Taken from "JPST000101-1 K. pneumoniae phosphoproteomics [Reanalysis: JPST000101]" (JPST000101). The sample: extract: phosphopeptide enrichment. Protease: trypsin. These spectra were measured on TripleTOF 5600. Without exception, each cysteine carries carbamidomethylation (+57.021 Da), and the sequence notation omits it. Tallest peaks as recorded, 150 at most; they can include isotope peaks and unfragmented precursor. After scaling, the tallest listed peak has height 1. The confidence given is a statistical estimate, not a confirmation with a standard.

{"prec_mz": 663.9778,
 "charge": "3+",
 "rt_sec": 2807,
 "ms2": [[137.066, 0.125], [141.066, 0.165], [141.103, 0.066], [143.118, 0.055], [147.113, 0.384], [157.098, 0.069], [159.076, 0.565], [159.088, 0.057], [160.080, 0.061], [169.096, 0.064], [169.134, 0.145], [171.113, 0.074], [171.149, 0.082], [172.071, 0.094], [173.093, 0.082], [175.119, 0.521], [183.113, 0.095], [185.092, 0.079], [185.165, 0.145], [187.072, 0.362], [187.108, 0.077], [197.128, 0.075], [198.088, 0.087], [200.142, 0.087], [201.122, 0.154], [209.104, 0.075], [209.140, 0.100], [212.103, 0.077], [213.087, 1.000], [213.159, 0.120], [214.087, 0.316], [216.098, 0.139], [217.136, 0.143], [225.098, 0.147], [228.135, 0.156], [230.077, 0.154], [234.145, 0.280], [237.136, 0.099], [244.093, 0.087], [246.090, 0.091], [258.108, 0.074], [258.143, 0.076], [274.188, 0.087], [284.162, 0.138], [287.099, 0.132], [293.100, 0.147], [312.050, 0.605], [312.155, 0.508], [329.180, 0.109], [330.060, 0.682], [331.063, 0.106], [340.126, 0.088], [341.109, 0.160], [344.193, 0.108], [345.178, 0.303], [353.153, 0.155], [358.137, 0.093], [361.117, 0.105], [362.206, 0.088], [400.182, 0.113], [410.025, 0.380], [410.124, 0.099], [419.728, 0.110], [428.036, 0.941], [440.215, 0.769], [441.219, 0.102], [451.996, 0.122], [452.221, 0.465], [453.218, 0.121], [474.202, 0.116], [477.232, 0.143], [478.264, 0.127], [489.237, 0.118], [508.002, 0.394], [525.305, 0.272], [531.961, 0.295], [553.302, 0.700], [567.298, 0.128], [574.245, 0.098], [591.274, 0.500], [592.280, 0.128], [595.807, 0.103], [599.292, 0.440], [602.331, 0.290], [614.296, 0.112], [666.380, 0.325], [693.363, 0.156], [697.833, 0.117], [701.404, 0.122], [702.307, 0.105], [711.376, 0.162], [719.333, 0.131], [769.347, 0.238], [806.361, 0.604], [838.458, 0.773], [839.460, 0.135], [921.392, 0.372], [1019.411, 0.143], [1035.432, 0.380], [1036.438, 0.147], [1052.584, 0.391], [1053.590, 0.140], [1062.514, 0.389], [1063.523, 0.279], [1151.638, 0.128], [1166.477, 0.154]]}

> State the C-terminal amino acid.
K, that is, lysine.

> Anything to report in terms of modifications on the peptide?
Modifications to report: none.

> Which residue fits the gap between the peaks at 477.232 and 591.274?
The observed gap, 114.042, agrees with the residue mass of asparagine (N), 114.043.

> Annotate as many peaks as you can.
147.113 [y1]; 234.145 [y2]; 362.206 [y3]; 477.232 [y4]; 591.274 [y5]; 719.333 [y6]; 806.361 [y7]; 921.392 [y8]; 1035.432 [y9]; 1166.477 [y10]; 159.076 [b2]; 344.193 [y3-H2O]; 345.178 [y3-NH3]; 173.093 [y3-NH3++]; 574.245 [y5-NH3]; 702.307 [y6-NH3]; 141.066 [b2-H2O]; 693.363 [b7-H2O]; 228.135 [a3]; 312.155 [internal PDV]; 358.137 [internal QND]; 361.117 [internal MND]; 440.215 [internal PDVQ]; 474.202 [internal LMND]; 553.302 [internal PDVQL]; 666.380 [internal PDVQLL]; 160.080 [b2 iso1]; 441.219 [internal PDVQ iso1]; 592.280 [y5 iso1]; 1036.438 [y9 iso1]

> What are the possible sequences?
SAPDVQLLMNDSQNDQSK
Est. probability: 0.99

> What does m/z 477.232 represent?
The identity of the m/z 477.232 peak is y4: the last 4 residues (DQSK), charge 1+.

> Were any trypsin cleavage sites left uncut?
Zero.